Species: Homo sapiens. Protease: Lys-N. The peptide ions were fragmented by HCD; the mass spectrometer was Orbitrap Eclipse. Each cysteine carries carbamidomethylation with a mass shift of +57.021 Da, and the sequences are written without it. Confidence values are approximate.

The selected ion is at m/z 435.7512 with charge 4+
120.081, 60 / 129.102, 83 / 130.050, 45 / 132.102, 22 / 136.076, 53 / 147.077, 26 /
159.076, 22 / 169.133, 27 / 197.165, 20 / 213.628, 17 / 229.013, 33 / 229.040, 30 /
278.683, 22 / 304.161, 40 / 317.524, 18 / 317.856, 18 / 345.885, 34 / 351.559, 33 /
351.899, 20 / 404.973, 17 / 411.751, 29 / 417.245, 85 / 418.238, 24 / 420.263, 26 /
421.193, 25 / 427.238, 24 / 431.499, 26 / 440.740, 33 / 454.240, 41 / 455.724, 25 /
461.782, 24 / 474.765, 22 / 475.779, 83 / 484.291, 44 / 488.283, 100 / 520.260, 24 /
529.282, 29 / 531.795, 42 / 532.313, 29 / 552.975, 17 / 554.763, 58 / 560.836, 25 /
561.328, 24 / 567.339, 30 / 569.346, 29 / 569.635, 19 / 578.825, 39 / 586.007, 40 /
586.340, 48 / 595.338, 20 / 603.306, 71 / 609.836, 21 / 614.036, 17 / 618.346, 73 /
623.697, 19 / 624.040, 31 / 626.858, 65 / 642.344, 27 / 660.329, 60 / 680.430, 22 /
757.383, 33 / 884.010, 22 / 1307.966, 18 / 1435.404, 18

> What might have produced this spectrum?
  KRGEIVRQIGDALRE (0.99)

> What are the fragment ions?
y1-H2O 130.050; y2 304.161; b7-NH3²⁺ 411.751; y3 417.245; b11³⁺ 418.238; b7²⁺ 420.263; precursor-NH3⁴⁺ 431.499; b4-NH3 454.240; b8-NH3²⁺ 475.779; b8²⁺ 484.291; y4 488.283; b10-NH3²⁺ 560.836; b10²⁺ 569.346; y10²⁺ 578.825; y5 603.306; b11-NH3²⁺ 618.346; b11²⁺ 626.858; y6 660.329

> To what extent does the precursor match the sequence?
Calculation gives m/z 435.7523, hence an error of -2.6 ppm.

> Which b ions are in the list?
b7, b8, b10 and b11.

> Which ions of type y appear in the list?
y2, y3, y4, y5, y6 and y10.